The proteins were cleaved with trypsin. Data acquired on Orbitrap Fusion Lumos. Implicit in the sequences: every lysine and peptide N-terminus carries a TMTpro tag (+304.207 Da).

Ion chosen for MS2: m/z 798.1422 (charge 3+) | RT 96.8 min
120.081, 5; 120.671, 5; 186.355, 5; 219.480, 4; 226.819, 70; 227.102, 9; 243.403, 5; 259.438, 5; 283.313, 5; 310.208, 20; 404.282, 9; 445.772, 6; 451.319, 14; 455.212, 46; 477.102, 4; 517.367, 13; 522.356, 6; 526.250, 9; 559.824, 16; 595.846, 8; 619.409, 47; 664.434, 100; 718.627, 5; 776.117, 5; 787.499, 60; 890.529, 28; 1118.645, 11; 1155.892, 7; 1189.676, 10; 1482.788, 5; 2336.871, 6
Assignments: 451.32 = y_1 +K; 522.36 = y_2 +A; 619.41 = y_3 +P; 310.21 = y_3^2; 787.50 = y_5 +PA; 404.28 = b_1 +V; 517.37 = b_2 +L; 664.43 = b_3 +F; 890.53 = b_5 +PE; 1118.65 = b_7 +ID; 1189.68 = b_8 +A; 227.10 = int. PE; 455.21 = int. PEID; 526.25 = int. PEIDA; 120.08 = Imm-F
Match: VLFPEIDALFGVPAPAK
Est. probability: 99%
Molecular formula: C103[13C]14H184N20[15N]4O28
Matched intensity: 70%
Backbone bonds with an ion: 10 of 16
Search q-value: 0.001
Precursor neutral mass: 2391.405 Da